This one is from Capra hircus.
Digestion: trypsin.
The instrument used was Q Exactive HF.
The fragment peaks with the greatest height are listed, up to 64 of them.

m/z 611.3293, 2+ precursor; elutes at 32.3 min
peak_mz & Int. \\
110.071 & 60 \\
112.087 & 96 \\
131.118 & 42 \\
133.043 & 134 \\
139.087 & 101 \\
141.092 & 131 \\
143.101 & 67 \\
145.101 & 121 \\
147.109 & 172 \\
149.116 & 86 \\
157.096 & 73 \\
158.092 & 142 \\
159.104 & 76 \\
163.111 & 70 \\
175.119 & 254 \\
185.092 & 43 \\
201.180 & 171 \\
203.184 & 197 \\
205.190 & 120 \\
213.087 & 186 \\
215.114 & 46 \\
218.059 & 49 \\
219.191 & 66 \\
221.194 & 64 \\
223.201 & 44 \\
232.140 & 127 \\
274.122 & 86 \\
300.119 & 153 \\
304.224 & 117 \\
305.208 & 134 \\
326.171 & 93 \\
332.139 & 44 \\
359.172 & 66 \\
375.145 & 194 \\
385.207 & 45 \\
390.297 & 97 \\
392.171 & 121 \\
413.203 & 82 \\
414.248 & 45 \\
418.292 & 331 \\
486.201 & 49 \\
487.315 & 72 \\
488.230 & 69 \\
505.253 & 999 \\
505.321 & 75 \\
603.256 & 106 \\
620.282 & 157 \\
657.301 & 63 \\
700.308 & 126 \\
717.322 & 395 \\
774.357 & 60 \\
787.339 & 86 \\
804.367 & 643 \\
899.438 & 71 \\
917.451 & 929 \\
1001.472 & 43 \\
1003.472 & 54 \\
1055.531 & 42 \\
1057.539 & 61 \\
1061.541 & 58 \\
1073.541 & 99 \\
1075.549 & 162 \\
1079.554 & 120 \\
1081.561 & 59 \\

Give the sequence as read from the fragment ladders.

Precursor: m/z 611.3293; charge: 2+; neutral mass: 1220.644 Da.

y ladder from the C-terminus, baseline water + proton = 19.018:
y1 175.119: +156.101 = R
y2 232.140: +57.021 = G
y3 392.171: +160.031 = C(+57.02)
y4 505.253: +113.082 = L/I
y5 620.282: +115.029 = D
y7 804.367: +184.085 = a gap (could be P + S, in either order)
MH+ exceeds the last y ion by 417.28, corresponding to L/I with the terminal +304.21

Starting from a proton (1.007), the b series reads from the N-terminus:
b1 418.292: +417.285 = L/I with the terminal +304.21
b2 505.321: +87.029 = S

b 505.321 plus y 620.282 differs from the neutral mass plus two protons by 97.06 = P

Spectrum assigned to (+304.21)-ISPDLC(+57.02)GR (calc. 1220.649 Da). The masses do not tell L from I, so that choice is not read from the ladders.

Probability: 99%
Ion assignments:
175.119: y1
232.140: y2
392.171: y3
505.253: y4
620.282: y5
359.172: y6^2
804.367: y7
418.292: b1
505.321: b2
158.092: y1-17
215.114: y2-17
375.145: y3-17
488.230: y4-17
603.256: y5-17
700.308: y6-17
787.339: y7-17
487.315: b2-18
390.297: a1
157.096: internal SP-28
185.092: internal SP
213.087: internal PD
218.059: internal C(+57.02)G
274.122: internal LC(+57.02)
300.119: internal SPD
326.171: internal PDL
413.203: internal SPDL
486.201: internal PDLC(+57.02)
112.087: immonium R-17
133.043: immonium C(cam)